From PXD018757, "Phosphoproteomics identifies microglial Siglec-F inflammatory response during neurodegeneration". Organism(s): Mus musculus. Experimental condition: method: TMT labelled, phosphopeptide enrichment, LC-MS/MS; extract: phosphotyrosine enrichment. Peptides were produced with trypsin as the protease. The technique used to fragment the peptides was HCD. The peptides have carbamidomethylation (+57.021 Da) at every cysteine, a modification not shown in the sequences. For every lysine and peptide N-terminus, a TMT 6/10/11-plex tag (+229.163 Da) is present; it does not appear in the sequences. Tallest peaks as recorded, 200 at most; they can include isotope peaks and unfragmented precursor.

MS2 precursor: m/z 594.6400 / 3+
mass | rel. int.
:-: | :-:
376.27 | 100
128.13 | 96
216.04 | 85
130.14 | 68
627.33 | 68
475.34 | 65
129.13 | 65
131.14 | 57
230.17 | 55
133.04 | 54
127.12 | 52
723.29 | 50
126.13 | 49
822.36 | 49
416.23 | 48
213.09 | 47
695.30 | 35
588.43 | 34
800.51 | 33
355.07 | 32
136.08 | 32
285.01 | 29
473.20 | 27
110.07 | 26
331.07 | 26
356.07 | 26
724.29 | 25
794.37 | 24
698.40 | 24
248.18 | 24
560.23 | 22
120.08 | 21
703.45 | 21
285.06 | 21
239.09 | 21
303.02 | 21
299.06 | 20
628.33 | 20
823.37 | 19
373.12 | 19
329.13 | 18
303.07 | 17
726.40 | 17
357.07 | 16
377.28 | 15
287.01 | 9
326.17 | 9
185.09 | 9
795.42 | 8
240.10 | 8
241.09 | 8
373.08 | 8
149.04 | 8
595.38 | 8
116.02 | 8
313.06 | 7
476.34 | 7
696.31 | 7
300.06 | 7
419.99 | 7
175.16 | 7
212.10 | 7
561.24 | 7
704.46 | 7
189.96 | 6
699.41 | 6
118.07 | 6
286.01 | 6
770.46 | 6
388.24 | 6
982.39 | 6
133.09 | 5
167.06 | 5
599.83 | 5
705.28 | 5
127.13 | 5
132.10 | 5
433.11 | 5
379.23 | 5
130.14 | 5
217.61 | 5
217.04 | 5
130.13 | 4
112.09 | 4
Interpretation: Y[Phospho]SYVCPDLVK
Probability correct: 0.99
Modified residues: phosphorylation on Y1 | Monoisotopic mass: 1780.8877 Da | Precursor mass error: +5.9 ppm | Bond coverage: 9 of 9 | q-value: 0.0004 | Protein's organism: Mus musculus
Labelled peaks:
376.27 → y1+
128.13 → tag reporter
216.04 → immonium Y(ph)
130.14 → tag reporter
475.34 → y2+
129.13 → tag reporter
131.14 → tag reporter
230.17 → intact tag
133.04 → immonium C(cam)
127.12 → tag reporter
723.29 → b3+
126.13 → tag reporter
822.36 → b4+
695.30 → a3+
588.43 → y3+
800.51 → y5+
136.08 → immonium Y
473.20 → b1+
724.29 → b3+ 13C
794.37 → a4+
560.23 → b2+
703.45 → y4+
823.37 → b4+ 13C
373.12 → internal CPD
377.28 → y1+ 13C
326.17 → internal PDL
476.34 → y2+ 13C
696.31 → a3+ 13C
561.24 → b2+ 13C
704.46 → y4+ 13C
982.39 → b5+
705.28 → b3-H2O+
127.13 → tag reporter
130.14 → tag reporter
217.04 → immonium Y(ph) 13C
130.13 → tag reporter